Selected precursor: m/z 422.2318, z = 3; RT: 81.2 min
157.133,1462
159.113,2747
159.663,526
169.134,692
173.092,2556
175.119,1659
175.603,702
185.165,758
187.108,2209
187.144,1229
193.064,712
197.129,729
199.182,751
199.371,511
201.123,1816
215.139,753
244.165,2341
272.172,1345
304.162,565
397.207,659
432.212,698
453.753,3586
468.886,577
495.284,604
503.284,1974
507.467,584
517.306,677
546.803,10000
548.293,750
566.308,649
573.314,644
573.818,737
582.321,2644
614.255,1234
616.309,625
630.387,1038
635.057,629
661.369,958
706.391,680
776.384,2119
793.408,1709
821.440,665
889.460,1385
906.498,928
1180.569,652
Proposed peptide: TASVISFMRPR
Confidence: very strong
Mods: none
Calculated monoisotopic mass: 1263.6758 Da
Cleavages seen: 7 of 10
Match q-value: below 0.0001
From protein: DNA-directed RNA polymerase subunit beta' (rpoC, O67763)
Protein's organism: Aquifex aeolicus
Measured neutral mass: 1263.674 Da
Annotated peaks:
175.119  y1
272.172  y2
793.408  y6
397.207  y6^2
906.498  y7
453.753  y7^2
503.284  y8^2
546.803  y9^2
582.321  y10^2
173.092  b2
776.384  y6-NH3
573.314  y10-H2O^2
159.113  internal-SV-CO
187.108  internal-SV
201.123  internal-IS
573.818  y10-H2O^2 isotope

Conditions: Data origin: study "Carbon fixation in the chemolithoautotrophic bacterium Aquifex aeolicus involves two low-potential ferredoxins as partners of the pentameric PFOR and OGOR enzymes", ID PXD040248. The material is from Aquifex aeolicus. Digestion was done with trypsin. Spectra from Q Exactive, fragmentation method HCD.